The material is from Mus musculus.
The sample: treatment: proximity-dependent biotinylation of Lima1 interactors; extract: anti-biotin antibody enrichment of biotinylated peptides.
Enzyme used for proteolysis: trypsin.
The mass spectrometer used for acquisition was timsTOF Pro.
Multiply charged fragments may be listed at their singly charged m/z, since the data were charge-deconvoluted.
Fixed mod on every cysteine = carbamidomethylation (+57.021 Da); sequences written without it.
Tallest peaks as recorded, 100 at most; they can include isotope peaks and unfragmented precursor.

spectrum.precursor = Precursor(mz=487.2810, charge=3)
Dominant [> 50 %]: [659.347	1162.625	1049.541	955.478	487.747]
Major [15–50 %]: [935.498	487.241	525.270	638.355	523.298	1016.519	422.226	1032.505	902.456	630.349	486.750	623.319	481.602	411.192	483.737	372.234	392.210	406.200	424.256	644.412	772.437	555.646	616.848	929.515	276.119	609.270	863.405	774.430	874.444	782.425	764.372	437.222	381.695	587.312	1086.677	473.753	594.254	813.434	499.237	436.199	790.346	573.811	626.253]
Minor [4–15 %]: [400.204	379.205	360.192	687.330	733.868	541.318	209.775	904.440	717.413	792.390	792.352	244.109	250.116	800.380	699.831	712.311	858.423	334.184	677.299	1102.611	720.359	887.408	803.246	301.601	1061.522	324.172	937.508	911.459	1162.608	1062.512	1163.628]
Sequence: ALLLNYLHDFLK, 99%
Mods: none
Precursor error: -1.6 ppm
Explained intensity: 28%
Protein: Mortality factor 4-like protein 1 (Morf4l1, P60762)
Location: 324-335
Precursor neutral mass: 1458.821 Da
Cleavage: one end was not made by the enzyme
Interpreted peaks: 481.602: p-NH3^3+; 525.270: y8^2+; 638.355: y10^2+; 659.347: y5; 772.437: y6; 935.498: y7; 1032.505: y8-NH3; 1049.541: y8; 1162.625: y9; 1163.628: y9 M+1